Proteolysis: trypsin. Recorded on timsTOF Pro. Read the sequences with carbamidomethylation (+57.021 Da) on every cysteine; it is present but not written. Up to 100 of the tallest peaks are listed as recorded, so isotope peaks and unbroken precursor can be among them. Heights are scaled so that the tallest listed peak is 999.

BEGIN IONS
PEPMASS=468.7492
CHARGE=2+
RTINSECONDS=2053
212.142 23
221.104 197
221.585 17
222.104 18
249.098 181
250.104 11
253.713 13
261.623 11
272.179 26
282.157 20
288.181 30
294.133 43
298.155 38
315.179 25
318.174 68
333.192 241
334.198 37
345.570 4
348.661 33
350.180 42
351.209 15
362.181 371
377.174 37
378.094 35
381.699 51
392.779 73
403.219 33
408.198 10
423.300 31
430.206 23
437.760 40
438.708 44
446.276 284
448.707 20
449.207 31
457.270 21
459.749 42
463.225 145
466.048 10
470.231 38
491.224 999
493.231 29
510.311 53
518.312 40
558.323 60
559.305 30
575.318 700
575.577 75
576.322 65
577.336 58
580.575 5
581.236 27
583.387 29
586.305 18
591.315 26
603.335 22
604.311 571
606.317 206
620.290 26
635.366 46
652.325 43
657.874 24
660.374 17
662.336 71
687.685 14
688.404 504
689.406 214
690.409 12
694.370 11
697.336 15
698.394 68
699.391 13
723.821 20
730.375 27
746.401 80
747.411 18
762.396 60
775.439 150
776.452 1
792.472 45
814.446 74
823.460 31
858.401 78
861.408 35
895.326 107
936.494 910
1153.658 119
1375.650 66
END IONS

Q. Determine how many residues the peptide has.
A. Residues: 7.

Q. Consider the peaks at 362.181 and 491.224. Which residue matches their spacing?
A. The spacing comes out at 129.043. That corresponds to glutamate (E), residue mass 129.043.

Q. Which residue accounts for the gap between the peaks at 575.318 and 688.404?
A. Here the gap is 113.086, a match for leucine or isoleucine (L/I) with its residue mass of 113.084.

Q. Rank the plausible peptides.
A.
- (pyro)-QHIEIWK | 98%

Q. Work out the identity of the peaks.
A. 333.192: y2; 446.276: y3; 575.318: y4; 688.404: y5; 249.098: b2; 362.181: b3; 491.224: b4; 604.311: b5; 315.179: y2-H2O; 221.104: a2; 459.749: p-H2O++; 936.494: p; 250.104: b2 iso1; 334.198: y2 iso1; 576.322: y4 iso1; 689.406: y5 iso1; 690.409: y5 iso2

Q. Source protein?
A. Chromosome segregation protein (BKM63_13900, A0A1J7CPM5), residues 543 to 549; number of other genes with the same peptide: 1.

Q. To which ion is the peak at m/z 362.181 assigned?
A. For m/z 362.181, the assignment is b3: the first 3 residues (QHI), charge 1+.